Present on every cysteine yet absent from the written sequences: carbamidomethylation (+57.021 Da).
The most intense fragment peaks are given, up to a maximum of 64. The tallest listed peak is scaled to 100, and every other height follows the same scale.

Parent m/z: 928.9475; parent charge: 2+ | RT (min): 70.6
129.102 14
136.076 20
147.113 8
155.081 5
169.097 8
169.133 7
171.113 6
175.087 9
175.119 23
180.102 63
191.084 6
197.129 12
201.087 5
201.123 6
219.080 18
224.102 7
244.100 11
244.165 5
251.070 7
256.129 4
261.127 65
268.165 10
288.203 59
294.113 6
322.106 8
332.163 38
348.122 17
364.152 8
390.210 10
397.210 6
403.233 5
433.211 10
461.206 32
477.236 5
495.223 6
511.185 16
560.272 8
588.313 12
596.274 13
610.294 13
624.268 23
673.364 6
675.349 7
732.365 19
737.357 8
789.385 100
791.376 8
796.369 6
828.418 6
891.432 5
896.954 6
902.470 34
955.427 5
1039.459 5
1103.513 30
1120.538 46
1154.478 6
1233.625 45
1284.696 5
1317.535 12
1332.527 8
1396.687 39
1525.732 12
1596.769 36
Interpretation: IM(+15.99)AEYIW(+31.99)IGGSGQDLR 0.90
Molecular formula: C81H125N21O27S; Calculated monoisotopic mass: 1855.8774 Da; Precursor error: +1.6 ppm; Share of listed intensity explained: 76%; Bonds covered: 13 of 15; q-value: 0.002; Taxon: Ectocarpus siliculosus; Residues the ladder does not order: I1-M2, G12-Q13
What each peak is: y1 = 175.119 | y2 = 288.203 | y3 = 403.233 | y5 = 588.313 | y6 = 675.349 | y7 = 732.365 | y8 = 789.385 | y9 = 902.470 | y10 = 1120.538 | y11 = 1233.625 | y12 = 1396.687 | y13 = 1525.732 | y14 = 1596.769 | b2 = 261.127 | b3 = 332.163 | b4 = 461.206 | b5 = 624.268 | b6 = 737.357 | b7 = 955.427 | y10-NH3 = 1103.513 | b2-CH4SO = 197.129 | b3-CH4SO = 268.165 | b4-CH4SO = 397.210 | b5-CH4SO = 560.272 | b7-CH4SO = 891.432 | a4 = 433.211 | a5 = 596.274 | parent-CH4SO(2+) = 896.954 | int. IG = 171.113 | int. M(+15.99)A-CO = 191.084 | int. AE = 201.087 | int. M(+15.99)A = 219.080 | int. M(+15.99)AE = 348.122 | int. AEY = 364.152 | int. AEYI = 477.236 | int. YIW(+31.99) = 495.223 | int. M(+15.99)AEY = 511.185 | immonium Y = 136.076

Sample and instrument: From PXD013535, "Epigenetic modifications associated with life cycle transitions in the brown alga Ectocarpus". The biological source of the sample is Ectocarpus siliculosus. The sample: strain: Ec32; material: histones from isolated nuclei; extract: acid-extracted histones, SDS-PAGE gel band, protease digest. Proteolysis was carried out with trypsin. The instrument in this experiment was Q Exactive HF-X; ions were fragmented by HCD.